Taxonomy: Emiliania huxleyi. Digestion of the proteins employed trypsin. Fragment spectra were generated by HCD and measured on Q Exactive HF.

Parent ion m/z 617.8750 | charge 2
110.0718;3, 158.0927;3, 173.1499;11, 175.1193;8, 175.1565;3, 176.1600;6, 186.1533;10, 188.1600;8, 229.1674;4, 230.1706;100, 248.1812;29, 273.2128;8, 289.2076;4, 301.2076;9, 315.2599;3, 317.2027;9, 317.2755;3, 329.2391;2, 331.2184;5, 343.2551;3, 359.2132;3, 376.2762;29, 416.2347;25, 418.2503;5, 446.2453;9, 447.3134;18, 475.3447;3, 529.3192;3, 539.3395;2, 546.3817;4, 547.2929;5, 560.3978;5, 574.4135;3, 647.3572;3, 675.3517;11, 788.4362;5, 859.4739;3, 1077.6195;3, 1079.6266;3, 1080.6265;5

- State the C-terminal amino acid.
  Lysine, written K.

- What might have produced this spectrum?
  (tmt)-SETQIAK(tmt) - almost certain, 99%

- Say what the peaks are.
  376.2762: y1+
447.3134: y2+
560.3978: y3+
317.2027: b1+
446.2453: b2+
547.2929: b3+
675.3517: b4+
788.4362: b5+
859.4739: b6+
289.2076: a1+
418.2503: a2+
647.3572: a4+
230.1706: whole tag

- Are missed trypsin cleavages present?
  None present.

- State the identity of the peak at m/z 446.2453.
  m/z 446.2453 is b2+: the first 2 residues (SE), charge 1+.